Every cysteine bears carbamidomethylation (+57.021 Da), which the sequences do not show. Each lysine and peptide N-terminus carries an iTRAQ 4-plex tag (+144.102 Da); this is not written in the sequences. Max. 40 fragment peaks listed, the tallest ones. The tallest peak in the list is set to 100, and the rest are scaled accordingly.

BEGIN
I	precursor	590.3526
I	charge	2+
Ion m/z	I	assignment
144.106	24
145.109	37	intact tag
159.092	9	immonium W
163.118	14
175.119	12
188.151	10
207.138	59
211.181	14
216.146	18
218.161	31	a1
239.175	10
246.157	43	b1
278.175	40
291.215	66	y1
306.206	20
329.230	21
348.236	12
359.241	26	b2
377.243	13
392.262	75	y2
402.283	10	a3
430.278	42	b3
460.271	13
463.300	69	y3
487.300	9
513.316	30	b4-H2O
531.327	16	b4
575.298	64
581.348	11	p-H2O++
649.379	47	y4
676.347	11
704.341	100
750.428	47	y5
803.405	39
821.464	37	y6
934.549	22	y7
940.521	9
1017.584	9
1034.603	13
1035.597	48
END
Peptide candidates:
- TLATWATK, probability 99%
Modifications: only the fixed ones
Monoisotopic mass: 1178.6903 Da
Matched intensity: 51%
Bonds covered: 7 of 7
From protein: Importin subunit beta-1 (Kpnb1, P70168)
Measured neutral mass: 1178.691 Da
Residues the ladder does not order: none

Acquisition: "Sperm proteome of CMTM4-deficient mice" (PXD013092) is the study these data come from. The biological source of the sample is Mus musculus. Experimental condition: material: sperm; itraq mix: Cmtm4 knockout and wild type. Digest: trypsin. Instrument for these spectra: Q Exactive.